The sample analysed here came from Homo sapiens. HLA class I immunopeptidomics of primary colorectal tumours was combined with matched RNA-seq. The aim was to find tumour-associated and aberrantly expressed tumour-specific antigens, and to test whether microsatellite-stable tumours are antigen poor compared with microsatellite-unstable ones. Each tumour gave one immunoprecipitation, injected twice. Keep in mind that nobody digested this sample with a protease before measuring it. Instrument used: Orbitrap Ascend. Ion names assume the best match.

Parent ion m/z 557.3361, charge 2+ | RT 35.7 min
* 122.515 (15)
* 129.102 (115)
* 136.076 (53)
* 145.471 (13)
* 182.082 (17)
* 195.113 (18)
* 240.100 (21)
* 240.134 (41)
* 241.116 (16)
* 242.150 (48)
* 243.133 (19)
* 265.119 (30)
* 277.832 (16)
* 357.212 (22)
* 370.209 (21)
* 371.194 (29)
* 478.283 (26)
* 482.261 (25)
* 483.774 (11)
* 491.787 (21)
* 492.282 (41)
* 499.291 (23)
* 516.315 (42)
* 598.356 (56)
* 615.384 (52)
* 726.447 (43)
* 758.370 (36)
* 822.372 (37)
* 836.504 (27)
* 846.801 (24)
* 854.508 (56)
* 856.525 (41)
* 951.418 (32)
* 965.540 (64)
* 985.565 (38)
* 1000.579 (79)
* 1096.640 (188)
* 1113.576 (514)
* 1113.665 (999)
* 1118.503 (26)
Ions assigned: 516.32 y4+; 615.38 y5+; 856.53 y7+; 985.57 y8+; 499.29 b4+; 598.36 b5+; 726.45 b6+; 854.51 b7+; 491.79 b8++; 242.15 y2-H2O+; 243.13 y2-NH3+; 370.21 y3-H2O+; 371.19 y3-NH3+; 240.13 b2-H2O+; 241.12 b2-NH3+; 482.26 b4-NH3+; 836.50 b7-H2O+; 965.54 b8-NH3+; 1113.67 prec+
Assignment: KELQVKQQL, very high, 99%
Mods: none | Chemical formula: C49H88N14O15 | Monoisotopic mass: 1112.6554 Da | Error: +2.1 ppm | Intensity explained: 55% | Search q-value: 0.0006 | Protein: Protein FAM136A (FAM136A, Q96C01) | Protein positions: 99-107 | Measured neutral mass: 1112.658 Da | Order taken from the database: L3-Q4